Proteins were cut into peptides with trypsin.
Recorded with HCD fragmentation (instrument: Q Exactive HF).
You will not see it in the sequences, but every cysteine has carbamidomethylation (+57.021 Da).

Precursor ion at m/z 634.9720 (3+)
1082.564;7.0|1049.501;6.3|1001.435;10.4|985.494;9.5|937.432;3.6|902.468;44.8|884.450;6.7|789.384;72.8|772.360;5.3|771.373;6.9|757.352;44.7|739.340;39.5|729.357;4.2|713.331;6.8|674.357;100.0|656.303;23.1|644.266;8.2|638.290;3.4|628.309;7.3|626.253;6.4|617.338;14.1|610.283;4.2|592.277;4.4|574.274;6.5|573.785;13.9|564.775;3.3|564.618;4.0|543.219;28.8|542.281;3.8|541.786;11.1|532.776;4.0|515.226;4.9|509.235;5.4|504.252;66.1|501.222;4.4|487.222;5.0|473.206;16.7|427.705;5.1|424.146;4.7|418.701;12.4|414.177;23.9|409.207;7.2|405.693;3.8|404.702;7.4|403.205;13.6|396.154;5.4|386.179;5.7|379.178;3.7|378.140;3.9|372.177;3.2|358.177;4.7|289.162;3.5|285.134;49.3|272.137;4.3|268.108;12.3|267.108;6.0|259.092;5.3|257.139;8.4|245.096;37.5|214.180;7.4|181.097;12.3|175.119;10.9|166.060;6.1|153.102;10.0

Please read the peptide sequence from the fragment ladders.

The precursor ion (m/z 634.9720, charge 3+) has a neutral mass of 1901.894 Da.

The y ladder begins at 19.018 (water plus a proton) and is read from the C-terminus:
y1 175.119: +156.101 = R
y2 289.162: +114.043 = N
y3 403.205: +114.043 = N
y4 504.252: +101.047 = T
y5 617.338: +113.086 = L/I
y6 674.357: +57.019 = G
y7 789.384: +115.027 = D
y8 902.468: +113.084 = L/I
y9 1049.501: +147.033 = M(+15.99)
What is left from the last y ion to MH+: 853.40 = an open gap

b series | from N-terminus | start H+ (1.007):
b2 285.134: +284.127 = possibly F + H (order not shown)
b3 414.177: +129.043 = E
b4 543.219: +129.042 = E
b5 656.303: +113.084 = L/I
b6 757.352: +101.049 = T
b8 1001.435: +244.083 = possibly D + E, or M(+15.99) + P (order not shown)

Given the precursor mass, the b ion at 757.352 and the y ion at 1049.501 break bonds that are 97.06 apart: P

What the steps support is [284.127]EELTPM(+15.99)LDGLTNNR; they leave the rest open. L stands for leucine or isoleucine, which have the same mass.

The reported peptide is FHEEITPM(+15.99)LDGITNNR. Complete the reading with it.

284.127: FH, 284.127 by calculation
Peptide mass: 1901.894 Da (calculated).

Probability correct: 99%
Fragment annotation: 175.119 y1, 289.162 y2, 403.205 y3, 504.252 y4, 617.338 y5, 674.357 y6, 789.384 y7, 902.468 y8, 1049.501 y9, 573.785 y10^2+, 285.134 b2, 414.177 b3, 543.219 b4, 656.303 b5, 757.352 b6, 379.178 b6^2+, 427.705 b7^2+, 1001.435 b8, 501.222 b8^2+, 272.137 y2-NH3, 487.222 y4-NH3, 771.373 y7-H2O, 772.360 y7-NH3, 884.450 y8-H2O, 1082.564 y10-CH4SO, 541.786 y10-CH4SO^2+, 564.775 y10-H2O^2+, 638.290 b5-H2O, 739.340 b6-H2O, 418.701 b7-H2O^2+, 257.139 a2, 386.179 a3, 515.226 a4, 628.309 a5, 729.357 a6, 245.096 PM(+15.99) internal, 259.092 EE internal, 267.108 HE internal, 358.177 PM(+15.99)L internal, 372.177 EEI internal, 378.140 HEE-H2O internal, 396.154 HEE internal, 473.206 PM(+15.99)LD internal, 509.235 HEEI internal